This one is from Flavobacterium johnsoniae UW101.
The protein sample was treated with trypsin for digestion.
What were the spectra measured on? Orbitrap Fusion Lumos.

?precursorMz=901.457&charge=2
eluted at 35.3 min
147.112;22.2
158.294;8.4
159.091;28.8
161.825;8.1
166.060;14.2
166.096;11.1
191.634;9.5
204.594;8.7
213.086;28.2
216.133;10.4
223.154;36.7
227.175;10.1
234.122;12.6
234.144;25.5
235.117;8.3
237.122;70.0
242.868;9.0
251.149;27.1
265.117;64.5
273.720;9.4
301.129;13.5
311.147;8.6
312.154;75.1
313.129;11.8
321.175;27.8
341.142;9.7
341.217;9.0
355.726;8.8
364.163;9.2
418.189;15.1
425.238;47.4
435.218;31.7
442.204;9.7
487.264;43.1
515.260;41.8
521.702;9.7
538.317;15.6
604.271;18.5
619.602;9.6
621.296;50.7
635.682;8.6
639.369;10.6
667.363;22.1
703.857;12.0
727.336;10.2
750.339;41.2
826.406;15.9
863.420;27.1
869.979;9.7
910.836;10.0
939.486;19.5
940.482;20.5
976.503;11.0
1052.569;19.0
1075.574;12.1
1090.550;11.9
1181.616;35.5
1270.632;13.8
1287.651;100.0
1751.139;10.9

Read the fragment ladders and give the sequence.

The 2+ precursor ion, m/z 901.457, has neutral mass 1800.899 Da.

y ions in order from the C-terminus, measured from water plus a proton (19.018):
y1 147.112: +128.094 = K
y2 234.144: +87.032 = S
y3 321.175: +87.031 = S
y4 435.218: +114.043 = N
y5 621.296: +186.078 = W
y6 750.339: +129.043 = E
y7 863.420: +113.081 = L/I
y8 976.503: +113.083 = L/I
y9 1075.574: +99.071 = V
y11 1287.651: +212.077 = a gap that fits D + P (order open)
Last y ion to whole peptide (MH+): 514.26 = a stretch that the mass alone does not identify

Reading the b ions from the N-terminus, with a proton (1.007) as the start:
b2 265.117: +264.110 = a gap that fits T + Y (order open)
b4 515.260: +250.143 = a gap that fits H + L/I (order open)
b6 727.336: +212.076 = a gap that fits D + P (order open)
b7 826.406: +99.070 = V
b8 939.486: +113.080 = L/I
b9 1052.569: +113.083 = L/I
b10 1181.616: +129.047 = E

Result: (264.110 Da)(250.143 Da)(212.076 Da)VLLEWNSSK, incomplete where a mass is shown. Each L may be isoleucine.

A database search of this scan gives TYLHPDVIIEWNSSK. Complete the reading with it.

264.110 Da is TY, whose residues add up to 264.111.
250.143 Da is LH, whose residues add up to 250.143.
212.076 Da is PD, whose residues add up to 212.080.
Its calculated mass is 1800.905 Da, and the precursor gives 1800.899.

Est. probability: 0.99
Peak labels: 147.112 is y_1; 159.091 is imm W; 213.086 is internal PD; 216.133 is y_2-H2O; 223.154 is internal LH-CO; 227.175 is internal II; 234.144 is y_2; 235.117 is internal HP; 237.122 is a_2; 251.149 is internal LH; 265.117 is b_2; 301.129 is internal WN; 312.154 is internal PDV; 321.175 is y_3; 418.189 is y_4-NH3; 425.238 is internal PDVI; 435.218 is y_4; 487.264 is a_4; 515.260 is b_4; 538.317 is internal PDVII; 604.271 is y_5-NH3; 621.296 is y_5; 667.363 is internal PDVIIE; 703.857 is y_12-H2O^2; 727.336 is b_6; 750.339 is y_6; 826.406 is b_7; 863.420 is y_7; 939.486 is b_8; 940.482 is b_8+i; 976.503 is y_8; 1052.569 is b_9; 1075.574 is y_9; 1181.616 is b_10; 1270.632 is y_11-NH3; 1287.651 is y_11